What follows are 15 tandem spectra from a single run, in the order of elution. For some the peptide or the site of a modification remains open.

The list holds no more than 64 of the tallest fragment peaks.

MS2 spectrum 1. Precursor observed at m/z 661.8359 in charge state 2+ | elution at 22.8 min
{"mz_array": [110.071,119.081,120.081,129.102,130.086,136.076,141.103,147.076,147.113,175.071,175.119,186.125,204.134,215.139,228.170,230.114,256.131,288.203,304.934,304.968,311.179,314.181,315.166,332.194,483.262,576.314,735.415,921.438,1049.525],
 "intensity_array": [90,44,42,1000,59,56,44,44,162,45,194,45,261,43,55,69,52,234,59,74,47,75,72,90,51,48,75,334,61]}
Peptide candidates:
1) SSVKSEEMLQGK [firm]
Precursor error: +1.9 ppm
Protein's organism: Dreissena polymorpha
Interpreted peaks: 147.113 y(1) | 204.134 y(2) | 332.194 y(3) | 576.314 y(5) | 921.438 y(8) | 1049.525 y(9) | 175.071 b(2) | 129.102 y(1)-H2O | 130.086 y(1)-NH3 | 186.125 y(2)-H2O | 314.181 y(3)-H2O | 315.166 y(3)-NH3 | 256.131 b(3)-H2O | 147.076 a(2)

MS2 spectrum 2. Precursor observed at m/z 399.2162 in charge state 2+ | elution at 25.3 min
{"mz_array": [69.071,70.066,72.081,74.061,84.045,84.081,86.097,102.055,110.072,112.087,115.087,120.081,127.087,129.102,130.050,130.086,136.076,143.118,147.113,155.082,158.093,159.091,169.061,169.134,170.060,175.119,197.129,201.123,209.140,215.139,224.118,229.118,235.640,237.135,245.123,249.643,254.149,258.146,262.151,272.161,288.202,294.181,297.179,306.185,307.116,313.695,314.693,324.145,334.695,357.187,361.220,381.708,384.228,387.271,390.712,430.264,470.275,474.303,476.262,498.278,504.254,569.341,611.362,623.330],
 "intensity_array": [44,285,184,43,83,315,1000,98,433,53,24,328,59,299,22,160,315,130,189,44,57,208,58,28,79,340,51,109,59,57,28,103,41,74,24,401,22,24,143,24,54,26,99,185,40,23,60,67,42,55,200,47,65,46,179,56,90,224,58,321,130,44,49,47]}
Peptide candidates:
1) [Acetyl]-SGIHVSR [good]
Precursor error: -1.6 ppm
Protein's organism: Dreissena polymorpha
Interpreted peaks: 175.119 y(1) | 262.151 y(2) | 361.220 y(3) | 498.278 y(4) | 249.643 y(4)++ | 611.362 y(5) | 306.185 y(5)++ | 334.695 y(6)++ | 130.050 b(1) | 158.093 y(1)-NH3 | 245.123 y(2)-NH3 | 297.179 y(5)-H2O++ | 169.061 b(2)-H2O | 102.055 a(1) | 272.161 a(3) | 209.140 internal HV-CO | 237.135 internal HV | 72.081 immonium V | 86.097 immonium L/I | 110.072 immonium H | 112.087 immonium R-NH3

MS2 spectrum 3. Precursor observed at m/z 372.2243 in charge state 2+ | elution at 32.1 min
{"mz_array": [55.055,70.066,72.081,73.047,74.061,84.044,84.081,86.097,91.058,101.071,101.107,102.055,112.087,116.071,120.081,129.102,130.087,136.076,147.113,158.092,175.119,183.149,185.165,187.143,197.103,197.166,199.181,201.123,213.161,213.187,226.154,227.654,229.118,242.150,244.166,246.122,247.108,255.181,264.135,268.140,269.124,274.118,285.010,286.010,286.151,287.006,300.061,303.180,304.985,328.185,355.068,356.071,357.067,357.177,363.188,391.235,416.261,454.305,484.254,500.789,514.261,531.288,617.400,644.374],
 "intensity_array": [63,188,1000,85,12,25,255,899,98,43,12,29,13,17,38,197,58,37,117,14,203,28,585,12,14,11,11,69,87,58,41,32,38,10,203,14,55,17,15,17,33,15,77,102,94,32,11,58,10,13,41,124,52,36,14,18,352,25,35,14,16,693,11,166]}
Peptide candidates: no peptide assigned

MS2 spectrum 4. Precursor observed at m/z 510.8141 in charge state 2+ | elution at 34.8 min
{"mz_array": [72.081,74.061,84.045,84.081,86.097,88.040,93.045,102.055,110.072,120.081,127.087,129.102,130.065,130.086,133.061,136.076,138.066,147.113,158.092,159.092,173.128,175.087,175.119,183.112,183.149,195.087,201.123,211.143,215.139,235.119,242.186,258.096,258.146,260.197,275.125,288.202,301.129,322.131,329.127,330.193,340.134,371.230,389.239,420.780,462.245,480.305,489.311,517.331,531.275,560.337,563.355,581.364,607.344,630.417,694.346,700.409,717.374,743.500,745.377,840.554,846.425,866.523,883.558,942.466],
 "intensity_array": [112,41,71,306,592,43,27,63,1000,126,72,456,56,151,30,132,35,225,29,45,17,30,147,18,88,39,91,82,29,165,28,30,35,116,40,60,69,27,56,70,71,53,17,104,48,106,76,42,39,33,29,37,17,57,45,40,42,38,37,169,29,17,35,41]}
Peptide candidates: none found

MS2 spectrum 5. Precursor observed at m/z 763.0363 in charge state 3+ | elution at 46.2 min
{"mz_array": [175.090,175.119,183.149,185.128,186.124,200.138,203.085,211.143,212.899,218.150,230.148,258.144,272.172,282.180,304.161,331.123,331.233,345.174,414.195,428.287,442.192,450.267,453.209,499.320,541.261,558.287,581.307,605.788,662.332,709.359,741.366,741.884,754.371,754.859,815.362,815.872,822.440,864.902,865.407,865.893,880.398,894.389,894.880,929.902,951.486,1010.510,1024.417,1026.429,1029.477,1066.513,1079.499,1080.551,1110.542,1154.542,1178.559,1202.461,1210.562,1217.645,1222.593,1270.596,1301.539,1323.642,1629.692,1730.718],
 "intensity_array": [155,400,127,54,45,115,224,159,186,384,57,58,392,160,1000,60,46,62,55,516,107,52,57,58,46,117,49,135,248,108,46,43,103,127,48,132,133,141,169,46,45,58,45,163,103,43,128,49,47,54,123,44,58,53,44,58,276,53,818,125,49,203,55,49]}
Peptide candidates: not identified

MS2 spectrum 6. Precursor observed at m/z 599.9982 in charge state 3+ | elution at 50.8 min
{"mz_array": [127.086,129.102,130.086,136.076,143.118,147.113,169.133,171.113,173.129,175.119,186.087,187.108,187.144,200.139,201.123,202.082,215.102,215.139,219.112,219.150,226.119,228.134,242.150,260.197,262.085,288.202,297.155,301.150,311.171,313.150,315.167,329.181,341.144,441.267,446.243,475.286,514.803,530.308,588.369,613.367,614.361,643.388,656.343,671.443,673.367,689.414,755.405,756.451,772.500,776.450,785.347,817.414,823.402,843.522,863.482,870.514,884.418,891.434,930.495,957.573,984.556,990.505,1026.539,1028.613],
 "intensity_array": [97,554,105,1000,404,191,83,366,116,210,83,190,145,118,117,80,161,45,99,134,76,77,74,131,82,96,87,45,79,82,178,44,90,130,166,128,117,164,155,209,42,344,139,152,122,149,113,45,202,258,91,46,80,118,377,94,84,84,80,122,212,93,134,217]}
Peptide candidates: no reliable match

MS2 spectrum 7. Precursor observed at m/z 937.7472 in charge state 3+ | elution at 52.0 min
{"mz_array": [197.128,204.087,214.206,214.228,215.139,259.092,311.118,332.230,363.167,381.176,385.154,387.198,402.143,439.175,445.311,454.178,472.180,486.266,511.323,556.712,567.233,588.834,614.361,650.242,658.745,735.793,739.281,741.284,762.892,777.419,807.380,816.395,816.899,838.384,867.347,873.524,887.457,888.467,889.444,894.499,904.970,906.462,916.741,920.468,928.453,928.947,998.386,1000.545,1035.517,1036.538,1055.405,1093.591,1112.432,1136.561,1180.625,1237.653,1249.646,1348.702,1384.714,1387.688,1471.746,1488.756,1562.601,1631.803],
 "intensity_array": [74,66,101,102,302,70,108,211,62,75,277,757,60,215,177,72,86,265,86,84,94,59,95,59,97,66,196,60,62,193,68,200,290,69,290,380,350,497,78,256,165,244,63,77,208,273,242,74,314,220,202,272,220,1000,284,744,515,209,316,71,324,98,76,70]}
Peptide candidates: unidentified
A peptide near this m/z would explain some peaks: EIC[Carbamidomethyl]SFGSGYGGNSILGKK/2 at m/z 937.46, with 332.230 y(3) | 445.311 y(4) | 1180.625 y(12) | 1237.653 y(13) | 1384.714 y(14) | 1471.746 y(15)

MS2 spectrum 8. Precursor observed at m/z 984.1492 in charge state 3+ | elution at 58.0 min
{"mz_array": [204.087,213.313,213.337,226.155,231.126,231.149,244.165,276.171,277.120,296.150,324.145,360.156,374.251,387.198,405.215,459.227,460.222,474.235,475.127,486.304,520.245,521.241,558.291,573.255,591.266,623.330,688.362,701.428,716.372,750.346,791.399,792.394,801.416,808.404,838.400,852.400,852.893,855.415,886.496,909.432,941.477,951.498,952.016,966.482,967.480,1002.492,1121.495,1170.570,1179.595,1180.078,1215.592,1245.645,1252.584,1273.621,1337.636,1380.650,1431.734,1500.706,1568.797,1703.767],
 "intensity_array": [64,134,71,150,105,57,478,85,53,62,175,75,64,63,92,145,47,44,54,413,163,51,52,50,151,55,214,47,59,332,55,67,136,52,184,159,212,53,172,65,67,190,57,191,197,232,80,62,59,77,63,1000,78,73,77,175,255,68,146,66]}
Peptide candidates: no peptide assigned

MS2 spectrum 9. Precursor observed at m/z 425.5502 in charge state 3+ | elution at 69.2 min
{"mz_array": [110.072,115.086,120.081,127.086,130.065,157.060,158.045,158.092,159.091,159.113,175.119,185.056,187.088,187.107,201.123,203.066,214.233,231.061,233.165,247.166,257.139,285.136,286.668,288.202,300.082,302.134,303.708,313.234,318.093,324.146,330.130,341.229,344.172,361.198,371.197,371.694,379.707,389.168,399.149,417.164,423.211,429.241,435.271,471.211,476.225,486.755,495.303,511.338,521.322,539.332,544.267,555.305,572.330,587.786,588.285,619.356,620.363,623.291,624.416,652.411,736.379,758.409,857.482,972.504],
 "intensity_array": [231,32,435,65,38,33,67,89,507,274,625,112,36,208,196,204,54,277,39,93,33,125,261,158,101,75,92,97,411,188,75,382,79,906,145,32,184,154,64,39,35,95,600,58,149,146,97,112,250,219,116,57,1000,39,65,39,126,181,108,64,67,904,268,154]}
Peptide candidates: unassigned

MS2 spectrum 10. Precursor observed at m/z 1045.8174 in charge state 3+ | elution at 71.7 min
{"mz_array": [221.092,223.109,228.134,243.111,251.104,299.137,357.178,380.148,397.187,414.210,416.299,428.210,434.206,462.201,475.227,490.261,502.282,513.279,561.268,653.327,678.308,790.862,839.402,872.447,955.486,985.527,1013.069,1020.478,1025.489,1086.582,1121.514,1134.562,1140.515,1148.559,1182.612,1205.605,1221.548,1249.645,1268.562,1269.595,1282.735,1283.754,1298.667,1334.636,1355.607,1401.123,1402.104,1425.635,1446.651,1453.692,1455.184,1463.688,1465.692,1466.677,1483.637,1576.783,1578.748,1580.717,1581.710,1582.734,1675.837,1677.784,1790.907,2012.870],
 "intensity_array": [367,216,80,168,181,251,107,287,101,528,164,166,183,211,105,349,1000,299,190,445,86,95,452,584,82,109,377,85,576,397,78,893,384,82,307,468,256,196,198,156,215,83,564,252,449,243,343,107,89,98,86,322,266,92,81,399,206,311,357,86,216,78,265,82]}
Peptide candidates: unknown

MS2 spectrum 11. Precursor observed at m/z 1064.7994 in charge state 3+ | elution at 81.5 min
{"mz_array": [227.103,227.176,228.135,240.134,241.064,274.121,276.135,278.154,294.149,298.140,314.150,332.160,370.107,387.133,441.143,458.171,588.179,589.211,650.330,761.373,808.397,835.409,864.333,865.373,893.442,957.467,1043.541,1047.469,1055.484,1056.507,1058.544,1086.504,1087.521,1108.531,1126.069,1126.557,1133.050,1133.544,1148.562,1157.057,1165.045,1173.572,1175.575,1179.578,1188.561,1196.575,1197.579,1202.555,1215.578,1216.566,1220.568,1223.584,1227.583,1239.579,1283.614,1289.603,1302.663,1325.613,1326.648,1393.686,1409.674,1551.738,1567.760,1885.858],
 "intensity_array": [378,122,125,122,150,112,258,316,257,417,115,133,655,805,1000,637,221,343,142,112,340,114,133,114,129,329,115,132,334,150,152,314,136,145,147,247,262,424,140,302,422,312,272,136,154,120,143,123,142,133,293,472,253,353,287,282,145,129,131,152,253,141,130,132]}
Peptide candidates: no peptide assigned

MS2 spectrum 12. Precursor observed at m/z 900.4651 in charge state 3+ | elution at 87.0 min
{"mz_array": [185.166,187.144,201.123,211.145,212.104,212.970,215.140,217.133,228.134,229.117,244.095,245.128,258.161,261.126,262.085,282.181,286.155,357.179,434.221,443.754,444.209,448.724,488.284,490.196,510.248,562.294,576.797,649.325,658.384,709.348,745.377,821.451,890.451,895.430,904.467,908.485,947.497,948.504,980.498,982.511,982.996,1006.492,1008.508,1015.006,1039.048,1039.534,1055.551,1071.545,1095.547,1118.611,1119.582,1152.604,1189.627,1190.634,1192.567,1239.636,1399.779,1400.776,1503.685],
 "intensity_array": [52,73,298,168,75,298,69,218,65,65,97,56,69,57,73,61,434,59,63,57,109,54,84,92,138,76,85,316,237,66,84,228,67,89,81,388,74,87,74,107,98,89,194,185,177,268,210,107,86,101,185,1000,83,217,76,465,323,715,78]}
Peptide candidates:
1) VGASESTLLNM[Oxidation]LDISPFSYGLAIER [good]
Precursor error: +7.8 ppm
Protein's organism: Dreissena polymorpha
Interpreted peaks: 488.284 y(4) | 658.384 y(6) | 821.451 y(7) | 908.485 y(8) | 1055.551 y(9) | 1152.604 y(10) | 1239.636 y(11) | 228.134 b(3) | 444.209 b(5) | 745.377 b(8) | 286.155 y(2)-H2O | 1119.582 y(20)-H2O++ | 490.196 internal NM[Oxidation]LD

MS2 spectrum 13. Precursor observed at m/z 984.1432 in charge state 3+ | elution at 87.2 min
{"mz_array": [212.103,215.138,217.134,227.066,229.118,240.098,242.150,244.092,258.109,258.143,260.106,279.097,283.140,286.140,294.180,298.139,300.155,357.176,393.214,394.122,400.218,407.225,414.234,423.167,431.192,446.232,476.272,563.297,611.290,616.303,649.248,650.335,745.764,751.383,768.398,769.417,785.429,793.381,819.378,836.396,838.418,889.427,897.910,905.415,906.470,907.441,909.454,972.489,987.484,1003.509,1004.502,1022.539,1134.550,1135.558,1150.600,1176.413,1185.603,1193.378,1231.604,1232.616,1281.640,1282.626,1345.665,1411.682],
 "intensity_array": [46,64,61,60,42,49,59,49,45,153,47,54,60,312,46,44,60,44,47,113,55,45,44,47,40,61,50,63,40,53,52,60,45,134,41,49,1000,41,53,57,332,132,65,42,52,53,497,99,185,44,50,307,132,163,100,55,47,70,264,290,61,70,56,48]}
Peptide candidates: unknown

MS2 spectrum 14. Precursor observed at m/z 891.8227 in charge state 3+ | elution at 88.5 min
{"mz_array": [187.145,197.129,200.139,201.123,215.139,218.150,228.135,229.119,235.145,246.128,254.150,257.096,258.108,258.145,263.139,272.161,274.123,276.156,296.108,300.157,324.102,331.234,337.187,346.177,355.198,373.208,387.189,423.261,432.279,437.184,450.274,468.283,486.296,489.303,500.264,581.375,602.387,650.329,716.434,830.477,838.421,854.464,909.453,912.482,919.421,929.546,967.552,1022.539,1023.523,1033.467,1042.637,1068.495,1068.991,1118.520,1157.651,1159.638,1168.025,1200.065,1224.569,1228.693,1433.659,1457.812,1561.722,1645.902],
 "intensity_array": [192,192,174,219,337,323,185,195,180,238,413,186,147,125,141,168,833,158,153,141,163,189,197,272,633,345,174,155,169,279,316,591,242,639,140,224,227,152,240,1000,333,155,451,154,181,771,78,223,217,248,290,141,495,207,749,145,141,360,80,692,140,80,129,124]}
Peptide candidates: no confident match

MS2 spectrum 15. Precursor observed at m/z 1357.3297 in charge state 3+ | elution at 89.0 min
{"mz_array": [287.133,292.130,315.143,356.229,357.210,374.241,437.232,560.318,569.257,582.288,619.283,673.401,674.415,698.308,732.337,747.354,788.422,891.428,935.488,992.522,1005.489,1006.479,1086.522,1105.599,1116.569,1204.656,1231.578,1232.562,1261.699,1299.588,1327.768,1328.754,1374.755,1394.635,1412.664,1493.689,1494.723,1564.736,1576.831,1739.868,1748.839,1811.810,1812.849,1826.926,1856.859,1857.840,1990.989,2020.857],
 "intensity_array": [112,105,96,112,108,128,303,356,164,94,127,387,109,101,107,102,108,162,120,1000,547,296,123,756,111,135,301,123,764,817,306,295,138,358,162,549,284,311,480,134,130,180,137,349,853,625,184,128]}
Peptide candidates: unknown

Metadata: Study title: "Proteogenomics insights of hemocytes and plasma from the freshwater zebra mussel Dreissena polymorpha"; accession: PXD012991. The sample was sourced from Dreissena polymorpha. The proteins were cleaved with trypsin. Instrument = Q Exactive.